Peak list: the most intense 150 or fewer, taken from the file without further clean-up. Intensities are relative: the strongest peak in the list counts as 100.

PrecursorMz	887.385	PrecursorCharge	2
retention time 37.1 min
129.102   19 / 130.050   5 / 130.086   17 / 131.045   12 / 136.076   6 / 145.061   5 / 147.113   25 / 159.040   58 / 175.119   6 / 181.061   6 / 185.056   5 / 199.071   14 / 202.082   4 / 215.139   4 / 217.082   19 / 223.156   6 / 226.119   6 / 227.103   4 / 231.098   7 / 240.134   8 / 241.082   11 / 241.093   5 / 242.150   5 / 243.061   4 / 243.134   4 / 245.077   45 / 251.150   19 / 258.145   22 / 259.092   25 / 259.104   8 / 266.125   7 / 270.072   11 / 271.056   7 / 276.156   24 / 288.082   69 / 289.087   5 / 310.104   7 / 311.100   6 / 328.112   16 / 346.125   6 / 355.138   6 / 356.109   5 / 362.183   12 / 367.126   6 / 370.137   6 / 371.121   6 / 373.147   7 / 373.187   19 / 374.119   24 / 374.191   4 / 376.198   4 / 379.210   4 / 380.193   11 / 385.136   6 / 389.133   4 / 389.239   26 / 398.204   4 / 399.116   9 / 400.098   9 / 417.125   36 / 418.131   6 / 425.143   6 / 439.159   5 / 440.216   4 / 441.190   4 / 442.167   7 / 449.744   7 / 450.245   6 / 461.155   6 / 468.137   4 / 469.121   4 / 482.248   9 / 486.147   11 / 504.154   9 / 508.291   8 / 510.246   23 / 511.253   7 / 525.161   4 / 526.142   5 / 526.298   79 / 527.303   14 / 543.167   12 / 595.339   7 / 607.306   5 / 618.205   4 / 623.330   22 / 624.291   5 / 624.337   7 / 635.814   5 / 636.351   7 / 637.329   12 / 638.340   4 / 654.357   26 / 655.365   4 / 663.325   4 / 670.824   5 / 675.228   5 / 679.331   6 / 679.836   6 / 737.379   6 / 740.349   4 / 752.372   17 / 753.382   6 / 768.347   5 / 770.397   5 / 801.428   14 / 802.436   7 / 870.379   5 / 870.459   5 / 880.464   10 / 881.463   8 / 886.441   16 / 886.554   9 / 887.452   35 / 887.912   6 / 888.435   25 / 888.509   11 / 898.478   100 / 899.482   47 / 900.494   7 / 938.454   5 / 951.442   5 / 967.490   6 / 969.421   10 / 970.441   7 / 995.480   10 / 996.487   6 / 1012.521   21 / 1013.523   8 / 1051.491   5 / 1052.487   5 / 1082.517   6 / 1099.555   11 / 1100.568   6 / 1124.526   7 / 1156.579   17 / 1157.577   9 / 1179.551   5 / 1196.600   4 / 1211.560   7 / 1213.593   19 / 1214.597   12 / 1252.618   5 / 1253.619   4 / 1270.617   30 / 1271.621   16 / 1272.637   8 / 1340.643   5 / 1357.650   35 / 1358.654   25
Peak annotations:
y1-18: 129.102
y1-17: 130.086
a1: 131.045
SG internal: 145.061
y1: 147.113
b1: 159.040
ES-18 internal: 199.071
SN internal: 202.082
LE-28 internal: 215.139
ES internal: 217.082
HL-28 internal: 223.156
EE-28 internal: 231.098
EE-18 internal: 241.082
GSN-18 internal: 241.093
LE internal: 243.134
HL internal: 251.150
y2-18: 258.145
EE internal: 259.092
GSN internal: 259.104
QH internal: 266.125
b2-18: 270.072
y2: 276.156
b2: 288.082
b2 13C: 289.087
EES-18 internal: 328.112
EES internal: 346.125
HLE-18 internal: 362.183
PFQ internal: 373.187
PFQ internal 13C: 374.191
QHL internal: 379.210
HLE internal: 380.193
a3: 389.133
y3: 389.239
b3-18: 399.116
b3: 417.125
b3 13C: 418.131
b4-18: 486.147
b4: 504.154
y4-18: 508.291
PFQH internal: 510.246
PFQH internal 13C: 511.253
y4: 526.298
y4 13C: 527.303
b5-18: 543.167
y11^2: 607.306
b6: 618.205
PFQHL internal: 623.330
PFQHL internal 13C: 624.337
y12^2: 635.814
y5-18: 636.351
y5-17: 637.329
y5: 654.357
y5 13C: 655.365
b7: 675.228
y13^2: 679.331
y13^2 13C: 679.836
PFQHLE internal: 752.372
PFQHLE internal 13C: 753.382
y6: 801.428
y6 13C: 802.436
y7-18: 880.464
y7-18 13C: 881.463
y7: 898.478
y7 13C: 899.482
y8: 1012.521
y8 13C: 1013.523
y9-17: 1082.517
y9: 1099.555
y10: 1156.579
y10 13C: 1157.577
y11: 1213.593
y11 13C: 1214.597
y12-18: 1252.618
y12-18 13C: 1253.619
y12: 1270.617
y12 13C: 1271.621
y13: 1357.650
y13 13C: 1358.654
Putative peptide: [Carbamyl]-DEESGGGSNPFQHLEK
Conf.: 0.99
Molecular formula: C73H108N22O30
Organism: Homo sapiens
Residues whose order the peaks leave open: none

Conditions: organism=Homo sapiens. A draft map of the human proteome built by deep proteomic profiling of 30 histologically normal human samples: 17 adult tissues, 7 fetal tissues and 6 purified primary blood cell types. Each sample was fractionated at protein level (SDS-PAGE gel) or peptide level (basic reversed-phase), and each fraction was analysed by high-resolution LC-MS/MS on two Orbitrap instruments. Recorded for this sample: clinical group: histologically normal; time: adult; material: monocytes; extract: basic reversed-phase peptide fractionation; method: basic reversed-phase fractionation, LTQ Orbitrap Elite; fraction: 24. Protease used: trypsin. The data were collected using HCD fragmentation.